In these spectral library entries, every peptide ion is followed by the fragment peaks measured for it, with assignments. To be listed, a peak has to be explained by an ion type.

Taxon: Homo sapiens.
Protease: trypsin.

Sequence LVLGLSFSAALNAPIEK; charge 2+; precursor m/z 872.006
284.197 ; intensité 9 LGL internal / 383.263 ; intensité 25 b4 / 468.355 ; intensité 9 a5 /
486.292 ; intensité 59 y4 / 496.348 ; intensité 27 b5 / 557.328 ; intensité 17 y5 /
565.368 ; intensité 11 b6-H2O / 671.370 ; intensité 45 y6 / 765.941 ; intensité 16 y15++ /
784.461 ; intensité 30 y7 / 855.494 ; intensité 43 y8 / 926.534 ; intensité 56 y9 /
1013.570 ; intensité 56 y10 / 1160.628 ; intensité 68 y11 / 1247.658 ; intensité 100 y12 /
1417.772 ; intensité 31 y14 / 1530.875 ; intensité 8 y15
Conf.: 0.99